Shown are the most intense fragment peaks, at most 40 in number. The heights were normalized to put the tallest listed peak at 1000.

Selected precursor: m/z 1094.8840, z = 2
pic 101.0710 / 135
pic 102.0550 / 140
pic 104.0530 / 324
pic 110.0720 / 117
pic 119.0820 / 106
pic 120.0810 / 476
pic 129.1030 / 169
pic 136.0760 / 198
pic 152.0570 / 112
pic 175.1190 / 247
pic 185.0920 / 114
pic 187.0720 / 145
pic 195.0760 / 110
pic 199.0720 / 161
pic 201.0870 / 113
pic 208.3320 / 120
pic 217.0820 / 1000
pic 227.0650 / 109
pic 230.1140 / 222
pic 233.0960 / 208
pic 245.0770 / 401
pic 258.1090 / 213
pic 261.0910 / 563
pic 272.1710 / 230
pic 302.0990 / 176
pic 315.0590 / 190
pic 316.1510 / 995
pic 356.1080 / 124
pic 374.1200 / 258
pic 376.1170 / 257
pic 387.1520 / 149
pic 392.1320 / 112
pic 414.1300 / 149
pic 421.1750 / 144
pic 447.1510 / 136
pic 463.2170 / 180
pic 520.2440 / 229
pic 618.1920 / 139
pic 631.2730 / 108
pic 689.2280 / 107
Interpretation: EMMEDAAYGAEEDEGFVS[Phospho]E
Match confidence: very likely
Modifications: phosphorylation on S18 | Formula: C87H126N19O41PS2 | Calculated monoisotopic mass: 2187.7538 Da | Explained intensity: 77% | Bonds covered: 4 of 18 | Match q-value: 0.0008 | From protein: Kinase (NCU03546, Q1K5C9) | Residues: 1448-1466 | Species: Neurospora crassa
Peaks accounted for:
102.0550,a1
104.0530,imm M
120.0810,imm F
136.0760,imm Y
187.0720,int. DA
201.0870,int. AE
217.0820,y2-H3PO4
227.0650,int. ED-H2O
233.0960,a2
245.0770,int. ED
258.1090,int. DAA
261.0910,b2
302.0990,int. DEG
315.0590,y2
316.1510,y3-H3PO4
374.1200,b3-H2O
376.1170,int. MED
387.1520,int. EDAA
392.1320,b3
414.1300,y3
421.1750,int. DAAY
447.1510,int. MEDA
463.2170,y4-H3PO4
520.2440,y5-H3PO4
618.1920,b5-H2O
689.2280,b6-H2O

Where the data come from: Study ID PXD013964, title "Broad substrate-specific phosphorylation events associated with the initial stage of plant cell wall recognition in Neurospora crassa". Organism(s): Neurospora crassa. The digestion used trypsin. What were the spectra measured on? Q Exactive.